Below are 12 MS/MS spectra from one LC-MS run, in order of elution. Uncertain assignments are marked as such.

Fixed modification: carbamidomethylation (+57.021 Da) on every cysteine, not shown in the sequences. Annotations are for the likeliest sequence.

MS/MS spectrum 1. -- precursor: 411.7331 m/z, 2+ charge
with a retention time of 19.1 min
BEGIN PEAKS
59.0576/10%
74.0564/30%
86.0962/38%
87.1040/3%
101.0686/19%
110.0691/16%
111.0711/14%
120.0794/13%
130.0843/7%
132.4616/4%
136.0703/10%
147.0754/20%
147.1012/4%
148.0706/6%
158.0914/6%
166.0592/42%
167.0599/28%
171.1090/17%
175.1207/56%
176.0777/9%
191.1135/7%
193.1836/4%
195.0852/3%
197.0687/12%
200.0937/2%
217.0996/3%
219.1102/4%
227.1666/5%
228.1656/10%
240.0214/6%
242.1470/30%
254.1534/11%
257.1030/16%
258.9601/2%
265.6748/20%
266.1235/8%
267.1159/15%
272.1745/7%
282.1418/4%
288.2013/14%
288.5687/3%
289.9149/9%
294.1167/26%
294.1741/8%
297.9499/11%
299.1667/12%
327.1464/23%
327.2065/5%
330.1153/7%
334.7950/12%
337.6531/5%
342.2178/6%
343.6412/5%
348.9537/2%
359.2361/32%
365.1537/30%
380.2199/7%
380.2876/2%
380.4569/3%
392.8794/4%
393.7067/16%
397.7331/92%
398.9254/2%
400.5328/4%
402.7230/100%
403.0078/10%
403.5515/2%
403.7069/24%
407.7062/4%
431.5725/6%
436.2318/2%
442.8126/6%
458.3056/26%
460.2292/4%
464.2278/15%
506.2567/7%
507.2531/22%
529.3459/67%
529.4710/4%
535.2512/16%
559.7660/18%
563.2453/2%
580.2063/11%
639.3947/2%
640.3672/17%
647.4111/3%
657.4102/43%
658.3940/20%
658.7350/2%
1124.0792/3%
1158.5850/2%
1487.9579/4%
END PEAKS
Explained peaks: 86.0962 is imm(L/I); 110.0691 is imm(H); 158.0914 is y1-NH3; 166.0592 is b1; 175.1207 is y1; 242.1470 is int AVA; 266.1235 is a2; 288.2013 is y2; 294.1167 is b2; 342.2178 is y3-NH3; 359.2361 is y3; 365.1537 is b3; 402.7230 is prec-H2O 2+; 458.3056 is y4; 464.2278 is b4; 529.3459 is y5; 535.2512 is b5; 640.3672 is y6-NH3; 657.4102 is y6
Call: [Formyl]-HQAVALR
Match confidence: 0.90
Not ruled out: nothing close

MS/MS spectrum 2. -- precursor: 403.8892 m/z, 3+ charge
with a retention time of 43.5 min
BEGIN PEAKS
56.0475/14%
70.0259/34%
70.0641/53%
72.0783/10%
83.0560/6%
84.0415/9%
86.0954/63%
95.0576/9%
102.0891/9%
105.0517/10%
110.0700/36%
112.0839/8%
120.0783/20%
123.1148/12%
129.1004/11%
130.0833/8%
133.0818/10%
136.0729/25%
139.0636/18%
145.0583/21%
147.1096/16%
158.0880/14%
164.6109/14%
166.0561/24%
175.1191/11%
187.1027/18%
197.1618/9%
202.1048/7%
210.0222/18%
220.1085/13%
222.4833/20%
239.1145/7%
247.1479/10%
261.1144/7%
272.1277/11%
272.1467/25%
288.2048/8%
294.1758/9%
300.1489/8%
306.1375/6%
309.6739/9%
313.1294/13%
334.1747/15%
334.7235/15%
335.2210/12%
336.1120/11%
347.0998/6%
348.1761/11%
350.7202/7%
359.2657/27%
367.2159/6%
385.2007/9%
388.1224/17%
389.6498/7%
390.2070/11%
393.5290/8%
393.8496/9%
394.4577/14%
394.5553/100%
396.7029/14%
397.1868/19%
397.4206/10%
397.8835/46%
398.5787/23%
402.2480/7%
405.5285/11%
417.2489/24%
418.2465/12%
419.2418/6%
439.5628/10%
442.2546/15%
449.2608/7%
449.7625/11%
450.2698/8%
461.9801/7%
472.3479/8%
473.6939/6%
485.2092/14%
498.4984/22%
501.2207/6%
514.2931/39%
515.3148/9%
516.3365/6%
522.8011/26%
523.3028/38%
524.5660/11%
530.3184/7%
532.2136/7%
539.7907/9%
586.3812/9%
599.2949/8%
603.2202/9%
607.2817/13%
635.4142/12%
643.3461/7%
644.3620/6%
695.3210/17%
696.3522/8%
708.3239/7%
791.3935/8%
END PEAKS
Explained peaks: -
Call: unidentified

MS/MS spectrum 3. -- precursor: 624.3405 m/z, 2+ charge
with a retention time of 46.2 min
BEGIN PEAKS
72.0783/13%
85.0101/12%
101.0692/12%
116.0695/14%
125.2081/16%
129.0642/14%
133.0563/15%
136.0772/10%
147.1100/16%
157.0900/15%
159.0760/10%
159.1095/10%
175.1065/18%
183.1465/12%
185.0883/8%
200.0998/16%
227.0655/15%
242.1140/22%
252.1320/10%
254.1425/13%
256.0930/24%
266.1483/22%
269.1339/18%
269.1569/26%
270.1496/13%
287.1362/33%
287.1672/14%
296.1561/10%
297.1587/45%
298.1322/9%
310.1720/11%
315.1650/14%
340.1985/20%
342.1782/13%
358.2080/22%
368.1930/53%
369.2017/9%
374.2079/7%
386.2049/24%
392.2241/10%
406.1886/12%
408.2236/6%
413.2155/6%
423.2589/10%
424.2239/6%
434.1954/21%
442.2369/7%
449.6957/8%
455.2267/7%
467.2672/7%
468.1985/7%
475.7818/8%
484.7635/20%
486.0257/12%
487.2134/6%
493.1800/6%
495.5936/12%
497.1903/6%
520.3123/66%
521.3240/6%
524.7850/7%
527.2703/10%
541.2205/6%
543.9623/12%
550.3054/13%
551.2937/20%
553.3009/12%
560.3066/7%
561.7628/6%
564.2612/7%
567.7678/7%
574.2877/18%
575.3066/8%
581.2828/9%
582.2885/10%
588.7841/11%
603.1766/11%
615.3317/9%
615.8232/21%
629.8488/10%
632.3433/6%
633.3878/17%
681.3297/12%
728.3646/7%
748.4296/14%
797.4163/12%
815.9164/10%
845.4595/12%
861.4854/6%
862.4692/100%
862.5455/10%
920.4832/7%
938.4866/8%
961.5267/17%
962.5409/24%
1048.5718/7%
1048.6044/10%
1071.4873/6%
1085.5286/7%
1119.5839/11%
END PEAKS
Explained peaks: 72.0783 is imm(V); 101.0692 is a2; 129.0642 is b2; 136.0772 is imm(Y); 147.1100 is y1; 200.0998 is b3; 287.1362 is b4; 310.1720 is y2; 315.1650 is int GASV; 358.2080 is a5; 368.1930 is b5-H2O; 374.2079 is int PLY; 386.2049 is b5; 423.2589 is y3; 520.3123 is y4; 524.7850 is y9 2+; 551.2937 is y10-H2O 2+; 560.3066 is y10 2+; 615.3317 is prec-H2O 2+; 615.8232 is prec-NH3 2+; 633.3878 is y5; 728.3646 is b8; 748.4296 is y6; 862.4692 is y7; 920.4832 is b10-H2O; 938.4866 is b10; 961.5267 is y8; 1048.5718 is y9; 1119.5839 is y10
Call: AGASVNN[Deamidated]IPLYK
Match confidence: 0.90
Not ruled out: AGASVN[Deamidated]NIPLYK (confidence 0.10)
The site of the modification is ambiguous.

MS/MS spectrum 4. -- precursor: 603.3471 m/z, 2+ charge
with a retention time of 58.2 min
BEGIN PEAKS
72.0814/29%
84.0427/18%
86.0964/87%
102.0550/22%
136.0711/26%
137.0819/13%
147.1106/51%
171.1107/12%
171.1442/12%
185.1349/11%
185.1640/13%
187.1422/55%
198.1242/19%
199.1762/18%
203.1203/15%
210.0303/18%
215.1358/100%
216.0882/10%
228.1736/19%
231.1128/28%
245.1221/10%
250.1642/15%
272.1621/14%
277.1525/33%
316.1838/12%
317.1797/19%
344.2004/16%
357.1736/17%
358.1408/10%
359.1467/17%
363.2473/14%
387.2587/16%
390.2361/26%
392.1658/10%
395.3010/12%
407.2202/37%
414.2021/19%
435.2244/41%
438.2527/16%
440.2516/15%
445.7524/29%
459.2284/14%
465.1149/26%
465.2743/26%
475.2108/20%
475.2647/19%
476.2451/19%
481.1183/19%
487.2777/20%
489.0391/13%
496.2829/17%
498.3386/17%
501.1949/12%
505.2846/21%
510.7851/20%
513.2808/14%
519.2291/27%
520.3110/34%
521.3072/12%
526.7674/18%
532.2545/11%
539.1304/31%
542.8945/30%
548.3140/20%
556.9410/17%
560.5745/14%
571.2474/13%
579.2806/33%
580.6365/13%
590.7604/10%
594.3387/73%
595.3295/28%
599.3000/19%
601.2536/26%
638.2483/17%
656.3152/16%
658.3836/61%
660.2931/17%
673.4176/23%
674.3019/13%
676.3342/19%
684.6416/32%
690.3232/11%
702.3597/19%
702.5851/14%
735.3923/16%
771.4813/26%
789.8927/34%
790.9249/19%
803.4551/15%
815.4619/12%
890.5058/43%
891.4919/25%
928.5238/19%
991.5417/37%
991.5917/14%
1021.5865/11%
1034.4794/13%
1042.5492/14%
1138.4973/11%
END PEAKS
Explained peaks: -
Call: unidentified

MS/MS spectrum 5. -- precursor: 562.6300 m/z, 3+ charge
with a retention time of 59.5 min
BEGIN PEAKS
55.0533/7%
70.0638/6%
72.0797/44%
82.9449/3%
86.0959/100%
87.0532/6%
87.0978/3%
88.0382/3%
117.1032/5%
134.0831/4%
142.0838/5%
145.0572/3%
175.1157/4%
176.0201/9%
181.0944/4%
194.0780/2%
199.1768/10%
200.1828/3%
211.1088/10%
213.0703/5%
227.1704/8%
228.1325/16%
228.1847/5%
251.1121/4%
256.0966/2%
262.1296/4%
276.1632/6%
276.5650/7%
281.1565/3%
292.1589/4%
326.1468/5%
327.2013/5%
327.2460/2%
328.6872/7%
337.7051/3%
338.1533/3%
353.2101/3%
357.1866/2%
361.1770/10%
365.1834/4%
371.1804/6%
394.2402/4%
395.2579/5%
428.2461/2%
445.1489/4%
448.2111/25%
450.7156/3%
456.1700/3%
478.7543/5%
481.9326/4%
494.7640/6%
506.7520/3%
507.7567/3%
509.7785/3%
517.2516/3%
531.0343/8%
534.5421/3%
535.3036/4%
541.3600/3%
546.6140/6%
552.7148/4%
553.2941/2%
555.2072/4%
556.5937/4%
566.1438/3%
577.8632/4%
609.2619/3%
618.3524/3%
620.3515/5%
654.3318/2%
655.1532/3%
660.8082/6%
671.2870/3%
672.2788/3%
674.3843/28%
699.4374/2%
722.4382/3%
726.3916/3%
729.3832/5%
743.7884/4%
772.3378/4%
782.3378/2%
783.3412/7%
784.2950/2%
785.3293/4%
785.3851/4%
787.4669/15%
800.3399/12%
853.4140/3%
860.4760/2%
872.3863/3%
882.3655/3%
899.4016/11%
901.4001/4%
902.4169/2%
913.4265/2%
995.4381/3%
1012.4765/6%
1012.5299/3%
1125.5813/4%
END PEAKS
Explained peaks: -
Call: no reliable match

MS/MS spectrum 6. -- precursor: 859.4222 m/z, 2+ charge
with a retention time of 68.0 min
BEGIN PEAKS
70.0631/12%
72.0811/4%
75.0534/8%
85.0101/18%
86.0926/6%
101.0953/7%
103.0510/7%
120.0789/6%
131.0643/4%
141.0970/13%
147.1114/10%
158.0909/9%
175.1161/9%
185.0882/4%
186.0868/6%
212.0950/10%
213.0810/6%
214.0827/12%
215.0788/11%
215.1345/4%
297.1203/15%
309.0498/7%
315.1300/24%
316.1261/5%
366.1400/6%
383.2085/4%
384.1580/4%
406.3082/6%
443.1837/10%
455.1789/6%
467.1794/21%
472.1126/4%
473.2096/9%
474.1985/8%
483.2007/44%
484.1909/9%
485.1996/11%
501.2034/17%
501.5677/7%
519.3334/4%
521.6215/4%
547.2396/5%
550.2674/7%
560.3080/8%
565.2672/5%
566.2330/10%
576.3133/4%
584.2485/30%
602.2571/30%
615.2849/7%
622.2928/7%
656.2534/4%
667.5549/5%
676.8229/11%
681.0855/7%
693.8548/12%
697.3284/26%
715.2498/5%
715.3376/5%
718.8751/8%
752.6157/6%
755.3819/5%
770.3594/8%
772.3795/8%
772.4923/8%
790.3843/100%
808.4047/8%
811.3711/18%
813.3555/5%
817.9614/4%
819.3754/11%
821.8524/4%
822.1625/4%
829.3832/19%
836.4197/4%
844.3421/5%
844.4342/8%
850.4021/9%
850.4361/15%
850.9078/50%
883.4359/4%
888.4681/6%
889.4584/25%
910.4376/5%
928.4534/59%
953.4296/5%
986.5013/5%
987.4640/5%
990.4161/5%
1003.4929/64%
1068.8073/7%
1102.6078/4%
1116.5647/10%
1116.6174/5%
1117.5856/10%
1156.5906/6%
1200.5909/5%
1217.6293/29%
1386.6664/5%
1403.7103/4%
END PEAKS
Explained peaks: 70.0631 is imm(P); 72.0811 is imm(V); 158.0909 is y1-NH3; 175.1161 is y1; 186.0868 is a2; 214.0827 is b2; 297.1203 is b3-H2O; 315.1300 is b3; 473.2096 is a4; 483.2007 is b4-H2O; 484.1909 is b4-NH3; 501.2034 is b4; 565.2672 is y5; 584.2485 is b5-H2O; 602.2571 is b5; 622.2928 is y6; 693.8548 is y13-NH3 2+; 697.3284 is b6-H2O; 715.3376 is b6; 772.3795 is y8-H2O; 790.3843 is y8; 808.4047 is y15-NH3 2+; 811.3711 is b7-H2O; 829.3832 is b7; 850.4021 is prec-H2O 2+; 850.9078 is prec-NH3 2+; 889.4584 is y9; 910.4376 is b8-H2O; 928.4534 is b8; 1003.4929 is y10; 1116.5647 is y11; 1200.5909 is y12-NH3; 1217.6293 is y12; 1386.6664 is y13-NH3; 1403.7103 is y13
Call: [Formyl]-GQTWTLNVPAGTSMAR
Match confidence: 0.85
Not ruled out: nothing close

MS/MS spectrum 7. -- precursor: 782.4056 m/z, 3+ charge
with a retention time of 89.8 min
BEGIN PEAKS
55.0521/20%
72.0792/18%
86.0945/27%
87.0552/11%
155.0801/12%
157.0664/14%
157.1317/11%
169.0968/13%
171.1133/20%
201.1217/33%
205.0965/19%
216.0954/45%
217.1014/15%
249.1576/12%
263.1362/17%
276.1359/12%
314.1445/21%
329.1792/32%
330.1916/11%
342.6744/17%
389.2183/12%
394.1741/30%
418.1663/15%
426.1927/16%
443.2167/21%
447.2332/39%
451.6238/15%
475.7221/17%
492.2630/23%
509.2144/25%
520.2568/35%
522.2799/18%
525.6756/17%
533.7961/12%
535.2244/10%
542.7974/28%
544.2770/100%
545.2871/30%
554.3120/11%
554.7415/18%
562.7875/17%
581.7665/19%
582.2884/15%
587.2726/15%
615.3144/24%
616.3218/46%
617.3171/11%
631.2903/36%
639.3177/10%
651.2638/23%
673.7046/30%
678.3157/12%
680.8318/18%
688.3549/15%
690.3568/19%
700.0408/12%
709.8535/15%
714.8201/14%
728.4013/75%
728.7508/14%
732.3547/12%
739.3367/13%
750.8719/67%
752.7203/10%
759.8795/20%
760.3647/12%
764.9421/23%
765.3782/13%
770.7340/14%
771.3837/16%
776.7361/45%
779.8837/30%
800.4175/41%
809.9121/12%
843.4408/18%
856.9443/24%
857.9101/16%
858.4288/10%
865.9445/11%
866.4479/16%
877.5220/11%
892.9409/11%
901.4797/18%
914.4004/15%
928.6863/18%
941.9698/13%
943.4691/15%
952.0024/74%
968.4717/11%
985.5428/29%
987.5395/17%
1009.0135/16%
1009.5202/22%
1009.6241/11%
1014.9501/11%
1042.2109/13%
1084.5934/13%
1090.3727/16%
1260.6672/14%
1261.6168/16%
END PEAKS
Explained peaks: 72.0792 is imm(V); 86.0945 is imm(L/I); 87.0552 is imm(N); 216.0954 is b2; 217.1014 is b2 13C; 329.1792 is b3; 426.1927 is b4-NH3; 443.2167 is b4; 447.2332 is y4; 533.7961 is y11-H2O 2+; 542.7974 is y11 2+; 544.2770 is y5; 615.3144 is y6; 728.4013 is y7; 776.7361 is prec-NH3 3+; 943.4691 is y19-NH3 2+; 952.0024 is y19 2+; 985.5428 is y10; 1009.0135 is y20 2+; 1009.5202 is y20 2+ 13C; 1084.5934 is y11; 1261.6168 is b12
Call: TNLNPSEVGDIVVGTVLAPGSQR with a sodium ion in place of a proton (+21.982 Da); the site is not settled
Match confidence: 0.40
Not ruled out: nothing close

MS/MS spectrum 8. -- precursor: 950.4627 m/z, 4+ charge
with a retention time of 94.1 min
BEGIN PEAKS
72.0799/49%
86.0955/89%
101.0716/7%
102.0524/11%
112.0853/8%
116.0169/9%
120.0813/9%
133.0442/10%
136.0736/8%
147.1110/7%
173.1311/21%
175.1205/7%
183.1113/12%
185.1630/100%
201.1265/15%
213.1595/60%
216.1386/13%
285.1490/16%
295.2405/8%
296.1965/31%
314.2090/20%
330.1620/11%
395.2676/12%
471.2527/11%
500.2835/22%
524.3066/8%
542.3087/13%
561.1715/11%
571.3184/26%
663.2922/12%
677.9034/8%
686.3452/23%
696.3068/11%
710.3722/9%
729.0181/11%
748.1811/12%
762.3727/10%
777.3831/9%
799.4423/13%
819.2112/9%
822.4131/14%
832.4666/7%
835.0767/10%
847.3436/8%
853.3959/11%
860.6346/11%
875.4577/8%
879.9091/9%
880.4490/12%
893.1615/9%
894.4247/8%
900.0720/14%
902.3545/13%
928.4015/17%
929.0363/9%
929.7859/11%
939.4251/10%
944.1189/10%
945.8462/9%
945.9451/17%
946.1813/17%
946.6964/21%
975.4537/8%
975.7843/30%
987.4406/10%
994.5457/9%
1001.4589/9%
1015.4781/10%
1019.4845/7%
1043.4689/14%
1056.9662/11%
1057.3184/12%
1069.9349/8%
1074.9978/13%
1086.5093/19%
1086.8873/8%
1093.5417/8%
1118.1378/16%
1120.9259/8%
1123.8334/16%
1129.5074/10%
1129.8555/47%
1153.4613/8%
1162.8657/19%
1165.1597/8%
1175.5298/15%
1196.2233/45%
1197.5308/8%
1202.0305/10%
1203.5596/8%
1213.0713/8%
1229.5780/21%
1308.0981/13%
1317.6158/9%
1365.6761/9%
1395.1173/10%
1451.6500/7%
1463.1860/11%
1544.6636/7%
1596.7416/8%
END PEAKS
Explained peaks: 72.0799 is imm(V); 86.0955 is imm(L/I); 101.0716 is imm(Q); 112.0853 is imm(R-NH3); 120.0813 is imm(F); 133.0442 is imm(C(cam)); 136.0736 is imm(Y); 175.1205 is y1; 185.1630 is a2; 213.1595 is b2; 296.1965 is b3-H2O; 314.2090 is b3; 395.2676 is b4-H2O; 500.2835 is y4; 524.3066 is b5-H2O; 542.3087 is b5; 571.3184 is y5; 686.3452 is y6; 710.3722 is b7-H2O; 799.4423 is y7; 875.4577 is b8; 945.9451 is prec-H2O 4+; 946.1813 is prec-NH3 4+; 975.4537 is y27 3+; 1043.4689 is y29 3+; 1086.5093 is y30 3+; 1129.5074 is y31 3+; 1196.2233 is y33 3+; 1203.5596 is y22 2+; 1308.0981 is b25-H2O 2+; 1596.7416 is y14
Call: LVTVEEGFPQHGVGAEICASVVEDSFGYLDAPVER with a sodium ion in place of a proton (+21.982 Da) (unlocalised)
Match confidence: 0.40
Not ruled out: nothing close

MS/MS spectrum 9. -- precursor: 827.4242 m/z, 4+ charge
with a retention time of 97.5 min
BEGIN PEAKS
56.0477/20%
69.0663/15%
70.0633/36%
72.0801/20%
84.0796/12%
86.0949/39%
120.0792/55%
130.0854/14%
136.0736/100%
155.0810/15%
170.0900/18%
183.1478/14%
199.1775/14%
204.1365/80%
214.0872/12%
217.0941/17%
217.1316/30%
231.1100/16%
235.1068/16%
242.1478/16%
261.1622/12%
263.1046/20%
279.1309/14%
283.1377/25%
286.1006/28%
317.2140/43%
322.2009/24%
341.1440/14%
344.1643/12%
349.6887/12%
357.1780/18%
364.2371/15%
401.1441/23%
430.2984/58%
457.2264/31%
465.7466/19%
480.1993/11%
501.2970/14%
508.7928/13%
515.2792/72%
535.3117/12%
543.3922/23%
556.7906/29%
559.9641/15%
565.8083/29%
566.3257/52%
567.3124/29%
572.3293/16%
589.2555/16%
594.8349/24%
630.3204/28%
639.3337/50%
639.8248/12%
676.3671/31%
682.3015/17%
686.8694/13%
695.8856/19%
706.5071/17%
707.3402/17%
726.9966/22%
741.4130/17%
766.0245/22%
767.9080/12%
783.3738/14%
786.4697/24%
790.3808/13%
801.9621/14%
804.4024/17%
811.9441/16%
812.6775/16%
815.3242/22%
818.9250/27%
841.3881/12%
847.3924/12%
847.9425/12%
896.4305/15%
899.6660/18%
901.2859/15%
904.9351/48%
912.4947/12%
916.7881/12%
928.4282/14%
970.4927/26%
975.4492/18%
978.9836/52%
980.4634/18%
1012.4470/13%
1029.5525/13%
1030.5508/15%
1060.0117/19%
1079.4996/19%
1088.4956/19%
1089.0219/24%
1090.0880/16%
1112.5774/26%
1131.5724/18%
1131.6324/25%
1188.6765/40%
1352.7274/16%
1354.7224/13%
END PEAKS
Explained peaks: 70.0633 is imm(P); 72.0801 is imm(V); 84.0796 is imm(K-NH3); 86.0949 is imm(L/I); 120.0792 is imm(F); 130.0854 is y1-NH3; 136.0736 is imm(Y); 155.0810 is int GP; 199.1775 is a2; 204.1365 is y2; 235.1068 is int DF-CO; 242.1478 is b4-H2O 2+; 261.1622 is int FL; 263.1046 is int DF; 317.2140 is y3; 357.1780 is int NEI; 364.2371 is b3; 430.2984 is y4; 465.7466 is b9 2+; 501.2970 is b4; 508.7928 is y9-H2O 2+; 515.2792 is b10 2+; 543.3922 is y5; 556.7906 is b11-H2O 2+; 565.8083 is b11 2+; 566.3257 is y10 2+; 572.3293 is b5; 594.8349 is y11 2+; 630.3204 is b12-H2O 2+; 639.3337 is b12 2+; 676.3671 is y12 2+; 686.8694 is b13-H2O 2+; 695.8856 is b13 2+; 786.4697 is y7; 904.9351 is b17 2+; 1029.5525 is b10; 1030.5508 is b10 13C; 1060.0117 is b19 2+; 1079.4996 is b20-H2O 2+; 1112.5774 is b11-H2O; 1131.6324 is y10; 1188.6765 is y11
Call: LIHHAVDSGVTFLDTSDFYGPFTNEILLGK
Match confidence: 0.75
Not ruled out: nothing close

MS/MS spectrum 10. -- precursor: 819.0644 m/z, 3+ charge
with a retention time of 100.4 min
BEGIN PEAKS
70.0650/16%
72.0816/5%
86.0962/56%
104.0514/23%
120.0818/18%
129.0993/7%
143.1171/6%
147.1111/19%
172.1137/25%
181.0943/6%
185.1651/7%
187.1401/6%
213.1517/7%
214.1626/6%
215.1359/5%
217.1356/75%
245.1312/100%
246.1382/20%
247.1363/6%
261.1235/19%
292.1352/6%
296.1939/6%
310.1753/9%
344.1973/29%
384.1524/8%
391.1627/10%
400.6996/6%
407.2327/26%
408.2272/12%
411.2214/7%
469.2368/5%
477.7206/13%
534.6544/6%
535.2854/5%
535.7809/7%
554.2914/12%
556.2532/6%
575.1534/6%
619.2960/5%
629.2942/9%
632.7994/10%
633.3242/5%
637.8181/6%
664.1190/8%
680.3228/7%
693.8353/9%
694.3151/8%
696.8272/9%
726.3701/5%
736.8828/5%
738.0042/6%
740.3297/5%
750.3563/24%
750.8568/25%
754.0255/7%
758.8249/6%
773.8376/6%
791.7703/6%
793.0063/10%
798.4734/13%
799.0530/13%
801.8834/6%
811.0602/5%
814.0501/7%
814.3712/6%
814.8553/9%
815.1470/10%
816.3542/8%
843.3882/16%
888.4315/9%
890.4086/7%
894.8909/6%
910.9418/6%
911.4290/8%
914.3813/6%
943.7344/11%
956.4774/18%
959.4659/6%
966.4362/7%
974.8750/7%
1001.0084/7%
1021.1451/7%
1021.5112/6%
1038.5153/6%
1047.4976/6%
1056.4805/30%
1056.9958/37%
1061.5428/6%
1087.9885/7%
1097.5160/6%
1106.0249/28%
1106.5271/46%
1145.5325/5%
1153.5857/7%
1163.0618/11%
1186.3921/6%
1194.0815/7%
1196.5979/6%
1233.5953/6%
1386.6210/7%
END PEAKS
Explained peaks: 70.0650 is imm(P); 72.0816 is imm(V); 86.0962 is imm(L/I); 104.0514 is imm(M); 120.0818 is imm(F); 147.1111 is y1; 217.1356 is a2; 245.1312 is b2; 261.1235 is int PY; 310.1753 is y2; 344.1973 is b3; 407.2327 is y3; 535.2854 is y9 2+; 554.2914 is y4; 696.8272 is y12 2+; 740.3297 is y13 2+; 750.3563 is b6; 843.3882 is y7; 910.9418 is y16 2+; 956.4774 is y8; 966.4362 is y17-NH3 2+; 1047.4976 is y18-H2O 2+; 1056.4805 is y18 2+; 1097.5160 is y19-NH3 2+; 1106.0249 is y19 2+; 1106.5271 is y19 2+ 13C; 1153.5857 is y20-H2O 2+; 1386.6210 is b12
Call: MLVYQDLLSGDELLSDSFPYK, carrying a sodium ion in place of a proton (+21.982 Da) at an undetermined site
Match confidence: 0.90
Not ruled out: nothing close

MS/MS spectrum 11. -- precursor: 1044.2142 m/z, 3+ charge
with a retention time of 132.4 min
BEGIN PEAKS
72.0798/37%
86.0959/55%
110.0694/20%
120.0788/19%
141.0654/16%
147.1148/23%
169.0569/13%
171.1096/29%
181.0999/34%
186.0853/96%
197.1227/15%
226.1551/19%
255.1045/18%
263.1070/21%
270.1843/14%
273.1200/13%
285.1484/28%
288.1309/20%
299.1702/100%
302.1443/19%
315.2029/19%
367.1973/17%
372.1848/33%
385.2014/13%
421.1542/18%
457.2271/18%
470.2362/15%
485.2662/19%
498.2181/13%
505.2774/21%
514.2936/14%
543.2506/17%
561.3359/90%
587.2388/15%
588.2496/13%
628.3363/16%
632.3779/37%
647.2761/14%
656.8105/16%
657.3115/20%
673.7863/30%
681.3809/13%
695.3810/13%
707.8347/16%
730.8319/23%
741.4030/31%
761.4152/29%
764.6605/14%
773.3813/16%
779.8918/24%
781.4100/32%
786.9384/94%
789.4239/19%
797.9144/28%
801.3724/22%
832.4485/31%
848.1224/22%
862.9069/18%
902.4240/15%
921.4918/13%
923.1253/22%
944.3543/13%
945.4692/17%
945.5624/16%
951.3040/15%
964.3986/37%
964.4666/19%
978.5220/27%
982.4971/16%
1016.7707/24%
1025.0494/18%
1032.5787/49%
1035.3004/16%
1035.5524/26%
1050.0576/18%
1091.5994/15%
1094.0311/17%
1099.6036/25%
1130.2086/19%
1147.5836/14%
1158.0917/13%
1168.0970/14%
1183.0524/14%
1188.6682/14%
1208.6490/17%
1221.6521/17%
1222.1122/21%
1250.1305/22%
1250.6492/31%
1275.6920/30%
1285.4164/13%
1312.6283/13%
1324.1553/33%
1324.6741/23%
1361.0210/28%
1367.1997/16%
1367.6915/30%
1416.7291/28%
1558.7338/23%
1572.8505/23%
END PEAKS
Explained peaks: 72.0798 is imm(V); 86.0959 is imm(L/I); 120.0788 is imm(F); 147.1148 is y1; 186.0853 is b2; 299.1702 is b3; 485.2662 is b5; 561.3359 is y5; 632.3779 is y6; 761.4152 is y7; 786.9384 is y16 2+; 801.3724 is b8-NH3; 832.4485 is y8; 978.5220 is y19 2+; 1032.5787 is y10; 1091.5994 is y21 2+; 1188.6682 is y12; 1221.6521 is y23 2+; 1250.1305 is y24 2+; 1275.6920 is y13; 1312.6283 is b12; 1367.1997 is y26 2+; 1367.6915 is y26 2+ 13C; 1416.7291 is y27 2+; 1558.7338 is b14; 1572.8505 is y16
Call: GQIVSFGEMLIDFVPTVSGVSLAEAPGFLK with a sodium ion in place of a proton (+21.982 Da) (unlocalised)
Match confidence: 0.90
Not ruled out: nothing close

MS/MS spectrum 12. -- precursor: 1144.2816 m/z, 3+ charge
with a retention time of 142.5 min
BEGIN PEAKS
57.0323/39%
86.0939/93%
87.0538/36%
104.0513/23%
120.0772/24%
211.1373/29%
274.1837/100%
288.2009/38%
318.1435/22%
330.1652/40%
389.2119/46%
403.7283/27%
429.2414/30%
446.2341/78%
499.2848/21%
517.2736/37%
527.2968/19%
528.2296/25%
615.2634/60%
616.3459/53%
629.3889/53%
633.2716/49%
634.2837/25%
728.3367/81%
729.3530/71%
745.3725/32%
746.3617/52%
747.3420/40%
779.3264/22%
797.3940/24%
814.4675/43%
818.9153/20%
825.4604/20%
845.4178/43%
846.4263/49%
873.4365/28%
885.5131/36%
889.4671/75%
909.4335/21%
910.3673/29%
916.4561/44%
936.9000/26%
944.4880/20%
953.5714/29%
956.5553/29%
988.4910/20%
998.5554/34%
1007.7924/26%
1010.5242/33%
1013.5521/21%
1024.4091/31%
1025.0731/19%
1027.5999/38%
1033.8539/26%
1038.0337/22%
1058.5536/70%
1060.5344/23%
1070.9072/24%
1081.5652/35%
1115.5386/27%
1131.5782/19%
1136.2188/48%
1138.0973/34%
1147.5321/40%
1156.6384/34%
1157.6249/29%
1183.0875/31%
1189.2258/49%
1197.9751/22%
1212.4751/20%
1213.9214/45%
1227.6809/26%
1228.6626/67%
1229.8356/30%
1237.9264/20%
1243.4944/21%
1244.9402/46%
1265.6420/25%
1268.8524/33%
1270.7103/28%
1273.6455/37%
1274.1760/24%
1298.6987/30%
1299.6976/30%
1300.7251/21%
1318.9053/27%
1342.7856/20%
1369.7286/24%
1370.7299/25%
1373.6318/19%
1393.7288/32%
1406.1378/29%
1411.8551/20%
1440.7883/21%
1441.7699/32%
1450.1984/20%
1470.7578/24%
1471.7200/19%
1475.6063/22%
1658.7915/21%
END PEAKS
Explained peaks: -
Call: no reliable match

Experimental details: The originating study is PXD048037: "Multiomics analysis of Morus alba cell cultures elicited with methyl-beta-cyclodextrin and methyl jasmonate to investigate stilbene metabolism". The specimen is from Morus alba. Recorded for this sample: material: suspension culture cells; extract: total protein, phenol extraction, tryptic digest; treatment: control (unelicited); time: 24 h. Digest: trypsin. Fragment spectra were generated by CID and measured on 6550 iFunnel Q-TOF LC/MS.